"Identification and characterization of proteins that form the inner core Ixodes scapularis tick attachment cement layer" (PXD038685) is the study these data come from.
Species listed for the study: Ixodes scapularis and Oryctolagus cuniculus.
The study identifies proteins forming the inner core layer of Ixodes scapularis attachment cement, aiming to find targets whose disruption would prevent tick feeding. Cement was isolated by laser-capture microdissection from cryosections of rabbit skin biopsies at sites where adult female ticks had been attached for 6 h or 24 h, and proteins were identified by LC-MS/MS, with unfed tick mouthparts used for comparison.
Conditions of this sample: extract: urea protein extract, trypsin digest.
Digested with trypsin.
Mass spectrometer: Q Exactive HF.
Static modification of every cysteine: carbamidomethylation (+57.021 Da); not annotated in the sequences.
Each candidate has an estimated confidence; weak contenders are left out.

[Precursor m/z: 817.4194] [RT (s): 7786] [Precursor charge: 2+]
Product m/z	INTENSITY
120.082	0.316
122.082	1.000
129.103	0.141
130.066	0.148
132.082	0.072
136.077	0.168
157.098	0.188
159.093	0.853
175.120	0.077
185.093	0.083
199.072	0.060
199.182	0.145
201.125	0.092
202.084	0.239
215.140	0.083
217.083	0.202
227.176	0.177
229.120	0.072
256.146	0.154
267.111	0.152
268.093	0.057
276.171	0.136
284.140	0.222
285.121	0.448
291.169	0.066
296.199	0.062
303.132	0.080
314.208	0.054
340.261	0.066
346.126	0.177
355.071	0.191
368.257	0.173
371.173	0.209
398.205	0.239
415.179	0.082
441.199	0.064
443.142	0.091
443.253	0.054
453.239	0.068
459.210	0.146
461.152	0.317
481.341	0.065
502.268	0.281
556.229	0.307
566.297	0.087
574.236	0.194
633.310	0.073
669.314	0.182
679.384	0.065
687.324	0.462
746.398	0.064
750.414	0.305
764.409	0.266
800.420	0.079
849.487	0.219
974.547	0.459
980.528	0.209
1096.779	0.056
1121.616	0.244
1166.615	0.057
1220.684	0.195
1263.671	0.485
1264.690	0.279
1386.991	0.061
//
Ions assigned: 291.169 y(3); 566.297 y(5); 679.384 y(6); 750.414 y(7); 849.487 y(8); 980.528 y(9); 1166.615 y(10); 1263.671 y(11); 185.093 b(2); 371.173 b(3); 129.103 y(1)-H2O; 157.098 a(2); 120.082 imm F; 159.093 imm W
Candidates:
1. SPWPWMVAIFQGSK [very strong, 99%]
Modified residues: none; Molecular formula: C79H112N18O18S; Intensity explained: 27%; Backbone bonds with an ion: 9 of 13; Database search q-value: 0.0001